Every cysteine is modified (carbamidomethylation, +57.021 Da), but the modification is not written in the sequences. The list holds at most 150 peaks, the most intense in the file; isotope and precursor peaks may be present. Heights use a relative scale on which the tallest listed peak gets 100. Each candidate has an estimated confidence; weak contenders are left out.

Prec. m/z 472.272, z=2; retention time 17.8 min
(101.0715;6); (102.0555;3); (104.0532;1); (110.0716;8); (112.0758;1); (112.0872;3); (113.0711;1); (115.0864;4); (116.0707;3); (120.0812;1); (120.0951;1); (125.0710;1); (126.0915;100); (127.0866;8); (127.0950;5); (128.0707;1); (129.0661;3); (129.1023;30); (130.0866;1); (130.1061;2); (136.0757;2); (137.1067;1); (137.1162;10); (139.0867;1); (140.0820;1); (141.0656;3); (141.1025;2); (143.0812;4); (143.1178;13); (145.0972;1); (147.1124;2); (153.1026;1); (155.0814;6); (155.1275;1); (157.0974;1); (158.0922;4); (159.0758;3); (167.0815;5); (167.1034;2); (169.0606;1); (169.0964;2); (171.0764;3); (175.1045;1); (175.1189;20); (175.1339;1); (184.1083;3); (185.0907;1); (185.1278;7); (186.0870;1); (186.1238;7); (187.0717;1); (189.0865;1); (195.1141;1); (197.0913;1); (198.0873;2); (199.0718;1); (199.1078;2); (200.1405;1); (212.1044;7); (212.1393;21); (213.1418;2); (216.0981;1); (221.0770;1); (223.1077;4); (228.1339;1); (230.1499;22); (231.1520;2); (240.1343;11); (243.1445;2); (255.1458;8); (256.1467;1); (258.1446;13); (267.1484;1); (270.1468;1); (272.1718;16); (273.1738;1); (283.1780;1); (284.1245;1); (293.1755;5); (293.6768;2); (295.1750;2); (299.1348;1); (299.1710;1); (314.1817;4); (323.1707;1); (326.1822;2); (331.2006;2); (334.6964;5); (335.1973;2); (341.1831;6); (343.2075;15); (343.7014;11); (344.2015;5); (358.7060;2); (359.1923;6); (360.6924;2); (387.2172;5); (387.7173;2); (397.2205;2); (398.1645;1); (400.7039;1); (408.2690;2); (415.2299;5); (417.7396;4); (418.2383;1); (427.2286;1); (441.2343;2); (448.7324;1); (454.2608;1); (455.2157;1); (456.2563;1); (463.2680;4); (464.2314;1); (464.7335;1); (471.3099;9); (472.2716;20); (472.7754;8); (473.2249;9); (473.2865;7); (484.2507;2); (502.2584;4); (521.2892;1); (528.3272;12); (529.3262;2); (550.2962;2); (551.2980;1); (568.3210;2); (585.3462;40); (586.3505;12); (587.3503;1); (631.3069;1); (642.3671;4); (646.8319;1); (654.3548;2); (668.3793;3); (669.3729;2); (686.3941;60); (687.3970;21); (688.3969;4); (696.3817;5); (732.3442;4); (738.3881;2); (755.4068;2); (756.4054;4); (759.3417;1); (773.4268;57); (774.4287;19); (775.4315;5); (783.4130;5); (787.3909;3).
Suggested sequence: [Acetyl]-KSTGGKAPR [99%]
Modified residues: acetylation on the N-terminus | Theoretical neutral mass: 942.5247 Da | Backbone bonds with an ion: 7 of 8 | Observed mass: 942.529 Da
Identified fragments: 175.1189 is y1; 272.1718 is y2; 343.2075 is y3; 528.3272 is y5; 585.3462 is y6; 293.1755 is y6^2+; 686.3941 is y7; 343.7014 is y7^2+; 773.4268 is y8; 387.2172 is y8^2+; 258.1446 is b2; 359.1923 is b3; 158.0922 is y1-17; 255.1458 is y2-17; 326.1822 is y3-17; 568.3210 is y6-17; 668.3793 is y7-18; 669.3729 is y7-17; 334.6964 is y7-18^2+; 756.4054 is y8-17; 240.1343 is b2-18; 341.1831 is b3-18; 654.3548 is b7-18; 143.1178 is a1; 230.1499 is a2; 331.2006 is a3; 463.2680 is p-18^2+; 472.2716 is p^2+; 141.0656 is int TG-18; 141.1025 is int AP-28; 159.0758 is int TG; 169.0964 is int AP; 171.0764 is int ST-18; 186.1238 is int GK; 189.0865 is int ST; 198.0873 is int TGG-18; 200.1405 is int KA; 216.0981 is int TGG; 243.1445 is int GGK; 314.1817 is int GGKA; 112.0872 is imm R-17; 231.1520 is a2 isotope; 256.1467 is y2-17 isotope; 273.1738 is y2 isotope; 293.6768 is y6^2+ isotope; 335.1973 is y7-18^2+ isotope; 344.2015 is y7^2+ isotope; 387.7173 is y8^2+ isotope; 472.7754 is p^2+ isotope; 529.3262 is y5 isotope; 586.3505 is y6 isotope; 587.3503 is y6 2nd isotope; 687.3970 is y7 isotope; 688.3969 is y7 2nd isotope; 774.4287 is y8 isotope; 775.4315 is y8 2nd isotope

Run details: Origin (species): Homo sapiens. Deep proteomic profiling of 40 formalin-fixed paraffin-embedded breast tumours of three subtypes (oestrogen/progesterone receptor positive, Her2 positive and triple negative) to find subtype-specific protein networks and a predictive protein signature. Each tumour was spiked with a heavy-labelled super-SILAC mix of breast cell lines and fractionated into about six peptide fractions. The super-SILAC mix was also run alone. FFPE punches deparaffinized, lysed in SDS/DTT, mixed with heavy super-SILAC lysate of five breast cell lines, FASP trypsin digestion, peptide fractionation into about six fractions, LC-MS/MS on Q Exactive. Recorded for this sample: material: breast tumour tissue (FFPE) spiked with super-SILAC mix. Protein digestion was performed with trypsin. Acquired with HCD fragmentation.